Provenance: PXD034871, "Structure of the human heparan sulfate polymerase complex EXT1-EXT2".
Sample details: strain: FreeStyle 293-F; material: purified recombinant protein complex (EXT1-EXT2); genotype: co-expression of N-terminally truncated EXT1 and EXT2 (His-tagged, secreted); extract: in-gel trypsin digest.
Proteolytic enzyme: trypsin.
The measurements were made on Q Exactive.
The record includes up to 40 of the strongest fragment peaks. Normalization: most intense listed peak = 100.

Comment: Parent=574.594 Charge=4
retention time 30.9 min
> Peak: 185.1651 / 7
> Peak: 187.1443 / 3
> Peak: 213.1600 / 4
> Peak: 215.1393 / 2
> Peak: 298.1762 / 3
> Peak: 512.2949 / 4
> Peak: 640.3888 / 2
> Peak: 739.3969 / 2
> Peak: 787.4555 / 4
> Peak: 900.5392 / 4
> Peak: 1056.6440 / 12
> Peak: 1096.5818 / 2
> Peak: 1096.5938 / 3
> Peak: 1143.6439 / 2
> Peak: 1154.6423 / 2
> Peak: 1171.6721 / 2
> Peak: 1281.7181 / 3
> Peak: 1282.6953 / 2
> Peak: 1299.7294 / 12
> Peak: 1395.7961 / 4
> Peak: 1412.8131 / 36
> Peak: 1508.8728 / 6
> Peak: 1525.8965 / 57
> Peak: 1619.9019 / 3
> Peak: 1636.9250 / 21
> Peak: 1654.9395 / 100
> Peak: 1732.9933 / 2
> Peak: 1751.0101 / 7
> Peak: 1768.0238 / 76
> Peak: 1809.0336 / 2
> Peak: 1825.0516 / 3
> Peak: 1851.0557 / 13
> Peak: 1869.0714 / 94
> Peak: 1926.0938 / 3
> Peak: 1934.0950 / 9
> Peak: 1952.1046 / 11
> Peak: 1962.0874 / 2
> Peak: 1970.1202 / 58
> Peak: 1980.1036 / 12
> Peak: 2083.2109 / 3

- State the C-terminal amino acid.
  Arginine, R.

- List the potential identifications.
  IVLTTLEIIQDRIFKHISR - almost certain, 99%

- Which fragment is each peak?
  a2 185.1651; int LT-CO 187.1443; b2 213.1600; int LT 215.1393; y4 512.2949; y5 640.3888; y6 787.4555; y7 900.5392; y8 1056.6440; y9-NH3 1154.6423; y9 1171.6721; y10-H2O 1281.7181; y10-NH3 1282.6953; y10 1299.7294; y11 1412.8131; y12-NH3 1508.8728; y12 1525.8965; y13-H2O 1636.9250; y13 1654.9395; y14-NH3 1751.0101; y14 1768.0238; y15-H2O 1851.0557; y15 1869.0714; y16-H2O 1952.1046; y16 1970.1202; y17 2083.2109